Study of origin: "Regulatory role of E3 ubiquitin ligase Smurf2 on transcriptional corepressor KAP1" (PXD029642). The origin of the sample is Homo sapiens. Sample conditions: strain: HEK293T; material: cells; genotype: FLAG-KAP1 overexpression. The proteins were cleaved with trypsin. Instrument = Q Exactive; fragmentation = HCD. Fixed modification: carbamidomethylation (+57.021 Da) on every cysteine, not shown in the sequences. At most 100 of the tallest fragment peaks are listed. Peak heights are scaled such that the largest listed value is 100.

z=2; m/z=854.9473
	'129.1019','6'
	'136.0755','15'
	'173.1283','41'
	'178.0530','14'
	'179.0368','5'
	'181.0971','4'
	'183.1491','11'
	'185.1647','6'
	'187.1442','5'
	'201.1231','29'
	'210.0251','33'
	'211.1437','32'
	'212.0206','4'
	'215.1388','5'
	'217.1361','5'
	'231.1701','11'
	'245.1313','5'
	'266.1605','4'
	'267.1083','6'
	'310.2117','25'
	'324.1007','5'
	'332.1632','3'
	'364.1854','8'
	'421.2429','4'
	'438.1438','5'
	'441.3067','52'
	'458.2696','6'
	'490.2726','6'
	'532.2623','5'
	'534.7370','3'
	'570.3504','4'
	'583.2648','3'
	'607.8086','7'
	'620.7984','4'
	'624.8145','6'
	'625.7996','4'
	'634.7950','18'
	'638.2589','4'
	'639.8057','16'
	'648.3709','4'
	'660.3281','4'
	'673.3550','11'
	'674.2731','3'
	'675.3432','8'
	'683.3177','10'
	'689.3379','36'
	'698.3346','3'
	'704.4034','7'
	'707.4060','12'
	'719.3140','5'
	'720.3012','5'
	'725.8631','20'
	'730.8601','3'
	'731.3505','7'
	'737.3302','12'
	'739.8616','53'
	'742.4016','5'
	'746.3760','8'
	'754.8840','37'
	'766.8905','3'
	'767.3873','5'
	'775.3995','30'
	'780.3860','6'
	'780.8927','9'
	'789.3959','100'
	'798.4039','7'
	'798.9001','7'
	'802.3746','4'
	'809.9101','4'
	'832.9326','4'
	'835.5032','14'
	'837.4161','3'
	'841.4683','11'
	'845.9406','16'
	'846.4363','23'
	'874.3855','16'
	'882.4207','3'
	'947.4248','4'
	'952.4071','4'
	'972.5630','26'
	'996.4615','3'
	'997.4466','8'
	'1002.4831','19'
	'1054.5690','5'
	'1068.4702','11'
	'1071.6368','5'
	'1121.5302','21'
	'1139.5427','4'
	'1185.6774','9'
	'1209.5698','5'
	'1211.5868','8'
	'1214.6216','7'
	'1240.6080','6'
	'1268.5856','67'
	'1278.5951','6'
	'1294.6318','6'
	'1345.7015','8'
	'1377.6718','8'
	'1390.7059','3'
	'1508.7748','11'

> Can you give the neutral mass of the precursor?
Mass (neutral) 1707.880 Da, computed as (m/z − 1.00728) × 2.

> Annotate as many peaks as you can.
136.0755 Imm-Y | 173.1283 a2+ | 183.1491 PL-CO internal | 201.1231 b2+ | 211.1437 PL internal | 231.1701 y2+ | 266.1605 HK internal | 267.1083 HE internal | 310.2117 PLV internal | 324.1007 YC internal | 364.1854 b3+ | 438.1438 YCN internal | 441.3067 y4+ | 532.2623 HKHE internal | 570.3504 y5+ | 634.7950 b10++ | 638.2589 b5+ | 673.3550 y11++ | 683.3177 b11++ | 707.4060 y6+ | 719.3140 b6-H2O+ | 720.3012 b6-NH3+ | 730.8601 b12-H2O++ | 731.3505 b12-NH3++ | 737.3302 b6+ | 739.8616 b12++ | 746.3760 y12-NH3++ | 754.8840 y12++ | 780.3860 b13-H2O++ | 780.8927 b13-NH3++ | 789.3959 b13++ | 835.5032 y7+ | 845.9406 parent-H2O++ | 846.4363 parent-NH3++ | 874.3855 b7+ | 972.5630 y8+ | 1002.4831 b8+ | 1071.6368 y9+ | 1121.5302 b9-H2O+ | 1139.5427 b9+ | 1185.6774 y10+ | 1268.5856 b10+ | 1345.7015 y11+ | 1508.7748 y12+

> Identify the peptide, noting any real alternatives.
TVYCNVHKHEPLVL
Certainty: very strong, 99%
Runners-up: none

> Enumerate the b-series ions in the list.
b2, b3, b5, b6, b7, b8, b9, b10, b11, b12 and b13.

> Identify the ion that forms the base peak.
The peak at m/z 789.3959 belongs to b13++, i.e. the first 13 residues (TVYCNVHKHEPLV), charge 2+.

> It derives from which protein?
Transcription intermediary factor 1-beta (TRIM28, Q13263), residues 206 to 219.

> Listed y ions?
y2, y4, y5, y6, y7, y8, y9, y10, y11 and y12.